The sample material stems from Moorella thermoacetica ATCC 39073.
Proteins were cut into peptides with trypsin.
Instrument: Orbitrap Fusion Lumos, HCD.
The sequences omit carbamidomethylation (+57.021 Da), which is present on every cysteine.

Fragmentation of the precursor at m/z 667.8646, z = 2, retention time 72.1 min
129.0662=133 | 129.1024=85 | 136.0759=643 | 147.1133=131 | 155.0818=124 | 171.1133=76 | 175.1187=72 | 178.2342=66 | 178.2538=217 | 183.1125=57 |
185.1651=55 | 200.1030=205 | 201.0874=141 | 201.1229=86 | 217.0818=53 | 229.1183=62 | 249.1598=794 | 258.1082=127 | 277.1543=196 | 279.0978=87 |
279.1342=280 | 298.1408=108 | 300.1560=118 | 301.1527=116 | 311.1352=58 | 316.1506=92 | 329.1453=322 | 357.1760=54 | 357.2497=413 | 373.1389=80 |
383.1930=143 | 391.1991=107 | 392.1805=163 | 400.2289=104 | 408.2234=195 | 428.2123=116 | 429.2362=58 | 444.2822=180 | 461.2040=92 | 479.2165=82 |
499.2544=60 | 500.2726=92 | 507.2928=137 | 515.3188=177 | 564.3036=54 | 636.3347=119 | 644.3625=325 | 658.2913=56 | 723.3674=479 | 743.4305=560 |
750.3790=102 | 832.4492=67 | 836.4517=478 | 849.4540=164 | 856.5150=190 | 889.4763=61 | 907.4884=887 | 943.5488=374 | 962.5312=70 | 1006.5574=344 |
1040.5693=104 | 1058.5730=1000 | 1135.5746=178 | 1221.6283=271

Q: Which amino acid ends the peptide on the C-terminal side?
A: Lysine, K.

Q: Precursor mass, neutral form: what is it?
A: 1333.715 Da [(m/z − 1.00728) × 2].

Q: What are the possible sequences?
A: LYDSLVEASPLK (confident)

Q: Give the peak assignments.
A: 129.10 (y1-H2O), 136.08 (imm(Y)), 147.11 (y1), 183.11 (SL-H2O internal), 201.09 (EA internal), 201.12 (SL internal), 229.12 (VE internal), 249.16 (a2), 277.15 (b2), 279.10 (YD internal), 298.14 (DSL-H2O internal), 300.16 (VEA internal), 316.15 (DSL internal), 357.25 (y3), 392.18 (b3), 429.24 (SLVE internal), 444.28 (y4), 461.20 (b4-H2O), 479.22 (b4), 515.32 (y5), 644.36 (y6), 743.43 (y7), 856.52 (y8), 943.55 (y9), 1040.57 (y10-H2O), 1058.57 (y10), 1221.63 (y11)

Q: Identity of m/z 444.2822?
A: m/z: 444.2822 | Ion: y4 | Description: the last 4 residues (SPLK), charge 1+

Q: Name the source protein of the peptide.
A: 3-isopropylmalate dehydrogenase (leuB, Q2RGA0), residues 110 to 121; number of other genes with the same peptide: 1.

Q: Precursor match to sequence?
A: The error is +1.3 ppm, given a calculated m/z of 667.8637.